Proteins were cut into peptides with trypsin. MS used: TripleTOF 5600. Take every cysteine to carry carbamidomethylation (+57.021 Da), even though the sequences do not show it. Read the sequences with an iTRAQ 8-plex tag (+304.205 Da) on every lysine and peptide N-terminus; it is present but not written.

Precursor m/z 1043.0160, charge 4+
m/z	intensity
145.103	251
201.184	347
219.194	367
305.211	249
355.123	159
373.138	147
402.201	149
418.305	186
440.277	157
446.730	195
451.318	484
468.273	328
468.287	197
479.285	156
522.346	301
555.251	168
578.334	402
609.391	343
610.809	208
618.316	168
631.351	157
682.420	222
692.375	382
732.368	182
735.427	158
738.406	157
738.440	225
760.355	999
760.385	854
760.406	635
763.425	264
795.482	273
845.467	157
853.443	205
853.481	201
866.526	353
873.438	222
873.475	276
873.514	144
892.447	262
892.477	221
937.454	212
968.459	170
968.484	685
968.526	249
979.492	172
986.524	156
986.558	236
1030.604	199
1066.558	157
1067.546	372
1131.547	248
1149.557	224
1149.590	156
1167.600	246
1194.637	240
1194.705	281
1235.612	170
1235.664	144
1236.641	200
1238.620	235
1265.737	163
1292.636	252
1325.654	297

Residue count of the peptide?
Its length is 35 residues.

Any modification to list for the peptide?
Nope.

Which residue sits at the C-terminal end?
K, lysine.

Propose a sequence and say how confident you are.
SSVNAESSTASFSSNIEQDVTSTDQGPAVDDESAK 0.99

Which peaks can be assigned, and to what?
451.318 [y1] | 522.346 [y2] | 609.391 [y3] | 738.440 [y4] | 853.443 [y5] | 968.484 [y6] | 1067.546 [y7] | 1235.664 [y9] | 618.316 [y9^2] | 479.285 [b2] | 578.334 [b3] | 692.375 [b4] | 763.425 [b5] | 892.477 [b6] | 979.492 [b7] | 1167.600 [b9] | 1238.620 [b10] | 1325.654 [b11] | 1149.557 [b9-H2O] | 735.427 [a5] | 355.123 [int. EQD-H2O] | 373.138 [int. EQD] | 402.201 [int. SSNI] | 305.211 [cleaved tag]

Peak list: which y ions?
y1, y2, y3, y4, y5, y6, y7 and y9.